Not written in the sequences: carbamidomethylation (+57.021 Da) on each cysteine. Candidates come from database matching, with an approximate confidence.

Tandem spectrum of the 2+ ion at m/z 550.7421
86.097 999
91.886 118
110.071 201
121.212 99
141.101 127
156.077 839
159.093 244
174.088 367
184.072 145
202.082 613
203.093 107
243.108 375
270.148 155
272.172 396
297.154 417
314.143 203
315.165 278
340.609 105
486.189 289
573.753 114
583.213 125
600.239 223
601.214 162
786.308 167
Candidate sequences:
- NSIWNGDASH | 99%
Mods: none | Chemical formula: C46H65N15O17 | Precursor error: +1.2 ppm | Intensity explained: 80% | Protein match: GMP reductase (guaC, Q04K71) | Residues: 319-328 | Protein's organism: Streptococcus pneumoniae | Precursor neutral mass: 1099.470 Da | Residues whose order the peaks leave open: N1-S2, G6-D7
Ion assignments: immonium L/I = 86.10, immonium H = 110.07, y1 = 156.08, immonium W = 159.09, a2 = 174.09, b2-H2O = 184.07, b2 = 202.08, y2 = 243.11, b3-H2O = 297.15, y3 = 314.14, b3 = 315.17, y5 = 486.19, y6-NH3 = 583.21, y6 = 600.24, y7 = 786.31

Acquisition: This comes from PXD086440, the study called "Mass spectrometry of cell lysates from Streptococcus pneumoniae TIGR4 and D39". The study covers Streptococcus pneumoniae TIGR4 and Streptococcus pneumoniae D39. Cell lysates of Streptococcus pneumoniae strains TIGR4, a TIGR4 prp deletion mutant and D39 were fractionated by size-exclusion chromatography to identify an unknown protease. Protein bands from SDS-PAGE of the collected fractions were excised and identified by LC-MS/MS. Cleaved with trypsin. The instrument was Q Exactive HF.